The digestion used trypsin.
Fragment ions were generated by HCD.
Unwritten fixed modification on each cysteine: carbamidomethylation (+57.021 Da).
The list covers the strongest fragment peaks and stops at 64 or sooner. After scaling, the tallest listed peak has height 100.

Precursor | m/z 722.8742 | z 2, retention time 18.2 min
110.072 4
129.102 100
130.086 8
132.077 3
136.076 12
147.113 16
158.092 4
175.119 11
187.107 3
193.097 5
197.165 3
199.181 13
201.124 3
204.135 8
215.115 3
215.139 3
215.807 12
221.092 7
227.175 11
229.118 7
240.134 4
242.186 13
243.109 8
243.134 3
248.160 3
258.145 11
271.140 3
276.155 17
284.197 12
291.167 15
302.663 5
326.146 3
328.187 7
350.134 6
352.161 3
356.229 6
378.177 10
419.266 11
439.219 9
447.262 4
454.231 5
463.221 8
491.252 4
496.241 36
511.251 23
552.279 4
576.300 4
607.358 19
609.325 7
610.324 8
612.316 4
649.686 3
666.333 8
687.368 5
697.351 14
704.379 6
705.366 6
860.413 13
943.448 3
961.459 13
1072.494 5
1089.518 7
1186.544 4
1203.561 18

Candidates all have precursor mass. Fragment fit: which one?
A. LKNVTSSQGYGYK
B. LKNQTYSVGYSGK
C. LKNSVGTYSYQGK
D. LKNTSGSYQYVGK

Option B. Matching b and y ions: 6 for A, 14 for B, 7 for C and 7 for D.

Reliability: 99%
Peak labels: y1-H2O at 129.102, y1-NH3 at 130.086, imm. Y at 136.076, y1 at 147.113, y2-NH3 at 187.107, y2 at 204.135, b2 at 242.186, y3 at 291.167, b3 at 356.229, y4 at 454.231, y5 at 511.251, y6 at 610.324, y12^2 at 666.333, y7 at 697.351, y8 at 860.413, y9-H2O at 943.448, y9 at 961.459, y10-NH3 at 1072.494, y10 at 1089.518, y11-NH3 at 1186.544, y11 at 1203.561